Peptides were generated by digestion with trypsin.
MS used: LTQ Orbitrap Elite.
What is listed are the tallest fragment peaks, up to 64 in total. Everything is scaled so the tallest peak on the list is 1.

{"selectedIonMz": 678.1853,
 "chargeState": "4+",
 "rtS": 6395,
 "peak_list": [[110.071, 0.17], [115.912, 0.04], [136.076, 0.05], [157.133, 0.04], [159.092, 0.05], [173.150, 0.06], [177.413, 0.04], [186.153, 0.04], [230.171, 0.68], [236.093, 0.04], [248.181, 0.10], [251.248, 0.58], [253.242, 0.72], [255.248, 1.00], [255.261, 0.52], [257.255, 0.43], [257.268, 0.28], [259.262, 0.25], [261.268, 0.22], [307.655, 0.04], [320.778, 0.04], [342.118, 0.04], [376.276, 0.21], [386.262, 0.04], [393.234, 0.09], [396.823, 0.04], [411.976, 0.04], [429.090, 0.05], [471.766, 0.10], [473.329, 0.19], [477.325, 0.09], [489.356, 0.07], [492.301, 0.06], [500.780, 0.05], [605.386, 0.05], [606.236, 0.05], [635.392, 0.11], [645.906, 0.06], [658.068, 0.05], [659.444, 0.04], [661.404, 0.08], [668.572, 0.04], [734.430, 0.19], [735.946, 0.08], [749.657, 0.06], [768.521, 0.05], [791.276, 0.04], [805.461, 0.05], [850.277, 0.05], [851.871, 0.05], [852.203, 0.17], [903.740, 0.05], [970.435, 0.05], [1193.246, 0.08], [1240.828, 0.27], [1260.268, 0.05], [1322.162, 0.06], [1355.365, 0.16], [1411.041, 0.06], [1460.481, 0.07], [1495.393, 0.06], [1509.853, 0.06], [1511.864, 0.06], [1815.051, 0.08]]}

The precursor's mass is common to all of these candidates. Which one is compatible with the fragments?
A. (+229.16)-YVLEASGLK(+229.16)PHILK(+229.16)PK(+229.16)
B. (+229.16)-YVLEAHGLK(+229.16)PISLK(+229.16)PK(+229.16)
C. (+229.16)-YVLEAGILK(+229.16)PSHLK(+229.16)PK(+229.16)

B, sequence (+229.16)-YVLEAHGLK(+229.16)PISLK(+229.16)PK(+229.16). Matched b and y ions per candidate: 8 for A, 10 for B and 8 for C.

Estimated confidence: high, 99%
Marked peaks: y1+ +K(+229.16) = 376.28, y2+ +P = 473.33, y7+ = 1240.83, y12+++ = 659.44, b1+ +(+229.16)-Y = 393.23, b2+ +V = 492.30, b3+ +L = 605.39, b4+ +E = 734.43, b5+ +A = 805.46, b6++ +H = 471.77, p++ = 1355.37, imm H = 110.07, imm Y = 136.08, whole tag = 230.17